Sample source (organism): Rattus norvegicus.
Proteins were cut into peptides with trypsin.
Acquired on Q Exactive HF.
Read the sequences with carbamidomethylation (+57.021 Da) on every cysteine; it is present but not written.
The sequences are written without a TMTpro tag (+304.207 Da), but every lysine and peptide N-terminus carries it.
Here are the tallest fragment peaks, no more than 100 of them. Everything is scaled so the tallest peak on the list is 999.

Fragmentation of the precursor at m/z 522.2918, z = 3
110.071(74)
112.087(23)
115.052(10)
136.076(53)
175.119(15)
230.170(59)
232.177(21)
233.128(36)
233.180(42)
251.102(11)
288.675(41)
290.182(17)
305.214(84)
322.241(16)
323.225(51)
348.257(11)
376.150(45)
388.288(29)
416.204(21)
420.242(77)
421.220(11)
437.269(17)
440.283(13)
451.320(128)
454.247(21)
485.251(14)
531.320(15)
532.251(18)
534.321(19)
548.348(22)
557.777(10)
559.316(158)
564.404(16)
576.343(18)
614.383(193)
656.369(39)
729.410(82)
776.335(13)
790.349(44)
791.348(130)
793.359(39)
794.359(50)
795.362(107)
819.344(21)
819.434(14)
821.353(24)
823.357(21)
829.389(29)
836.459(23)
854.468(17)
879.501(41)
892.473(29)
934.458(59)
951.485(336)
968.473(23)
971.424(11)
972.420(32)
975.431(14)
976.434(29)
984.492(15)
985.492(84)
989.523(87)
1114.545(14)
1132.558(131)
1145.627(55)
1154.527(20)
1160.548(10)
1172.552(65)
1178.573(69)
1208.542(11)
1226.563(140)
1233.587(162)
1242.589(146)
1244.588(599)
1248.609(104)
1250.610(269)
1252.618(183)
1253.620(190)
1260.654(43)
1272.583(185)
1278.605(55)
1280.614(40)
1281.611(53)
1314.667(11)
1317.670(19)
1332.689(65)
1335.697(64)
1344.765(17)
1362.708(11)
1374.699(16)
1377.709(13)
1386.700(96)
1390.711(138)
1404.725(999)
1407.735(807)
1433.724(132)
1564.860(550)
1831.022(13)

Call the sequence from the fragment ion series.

The neutral mass of the precursor (m/z 522.2918, 3+) is 1563.854 Da.

In the y series, reading runs from the C-terminus and begins at water plus a proton (19.018):
y1 451.320: +432.302 = K(+304.21)
y2 614.383: +163.063 = Y
y3 729.410: +115.027 = D
y4 892.473: +163.063 = Y
y5 989.523: +97.050 = P
y6 1145.627: +156.104 = R
The last y ion falls 419.23 short of MH+, which corresponds to D with the terminal +304.21

Beginning at a proton (1.007), read the b ions from the N-terminus:
b1 420.242: +419.235 = D with the terminal +304.21
b2 576.343: +156.101 = R
b4 836.459: +260.116 = a gap that fits L/I + M(+15.99), or P + Y (order open)
b5 951.485: +115.026 = D
b6 1114.545: +163.060 = Y
Interval from the last b ion to the full peptide (MH+ less H2O): 432.31 = K(+304.21)

The peptide that matches is DRPYDYK, with a calculated mass of 1563.854 Da.

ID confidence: 99%
Assignments: 451.320 is y(1) | 614.383 is y(2) | 729.410 is y(3) | 892.473 is y(4) | 989.523 is y(5) | 1145.627 is y(6) | 420.242 is b(1) | 576.343 is b(2) | 288.675 is b(2)++ | 836.459 is b(4) | 951.485 is b(5) | 1114.545 is b(6) | 557.777 is b(6)++ | 559.316 is b(2)-NH3 | 656.369 is b(3)-NH3 | 819.434 is b(4)-NH3 | 934.458 is b(5)-NH3 | 548.348 is a(2) | 1564.860 is precursor | 112.087 is R-NH3 immonium | 136.076 is Y immonium | 305.214 is intact tag